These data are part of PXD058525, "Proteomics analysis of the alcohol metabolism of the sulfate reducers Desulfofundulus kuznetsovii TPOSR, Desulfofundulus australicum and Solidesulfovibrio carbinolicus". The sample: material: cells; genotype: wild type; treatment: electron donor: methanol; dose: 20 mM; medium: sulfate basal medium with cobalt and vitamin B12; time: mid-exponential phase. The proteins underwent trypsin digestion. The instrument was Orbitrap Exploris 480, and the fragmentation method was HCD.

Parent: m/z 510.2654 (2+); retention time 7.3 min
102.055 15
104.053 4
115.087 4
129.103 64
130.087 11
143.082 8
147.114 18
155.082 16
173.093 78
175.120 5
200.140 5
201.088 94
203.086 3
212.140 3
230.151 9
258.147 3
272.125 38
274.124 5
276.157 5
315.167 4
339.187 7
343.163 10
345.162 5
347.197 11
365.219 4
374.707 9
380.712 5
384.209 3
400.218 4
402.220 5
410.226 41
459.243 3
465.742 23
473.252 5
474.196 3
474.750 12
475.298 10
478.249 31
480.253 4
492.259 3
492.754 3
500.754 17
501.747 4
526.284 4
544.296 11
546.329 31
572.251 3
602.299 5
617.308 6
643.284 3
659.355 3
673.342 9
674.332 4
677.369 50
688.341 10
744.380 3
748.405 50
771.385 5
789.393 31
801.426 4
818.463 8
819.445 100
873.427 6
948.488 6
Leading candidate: AEAAMAKAEK [0.99]
Intensity explained: 77%
Residues the ladder does not order: A6-K7
Fragment assignments:
102.055 15 immonium E
104.053 4 immonium M
115.087 4 internal-AA-CO
129.103 64 y1-H2O
130.087 11 y1-NH3
143.082 8 internal-AA
147.114 18 y1
155.082 16 none
173.093 78 a2
175.120 5 none
200.140 5 internal-AK
201.088 94 b2
203.086 3 internal-AM
212.140 3 none
230.151 9 none
258.147 3 y2-H2O
272.125 38 b3
274.124 5 internal-AAM
276.157 5 y2
315.167 4 a4
339.187 7 y6++
343.163 10 b4
345.162 5 internal-AAMA
347.197 11 y3
365.219 4 none
374.707 9 y7++
380.712 5 none
384.209 3 none
400.218 4 none
402.220 5 internal-AMAK
410.226 41 y8++
459.243 3 none
465.742 23 y9-H2O++
473.252 5 none
474.196 3 none
474.750 12 y9++
475.298 10 none
478.249 31 none
480.253 4 none
492.259 3 none
492.754 3 none
500.754 17 none
501.747 4 none
526.284 4 none
544.296 11 none
546.329 31 y5
572.251 3 none
602.299 5 none
617.308 6 none
643.284 3 none
659.355 3 y6-H2O
673.342 9 b7
674.332 4 none
677.369 50 y6
688.341 10 none
744.380 3 b8
748.405 50 y7
771.385 5 none
789.393 31 none
801.426 4 y8-H2O
818.463 8 none
819.445 100 y8
873.427 6 b9
948.488 6 y9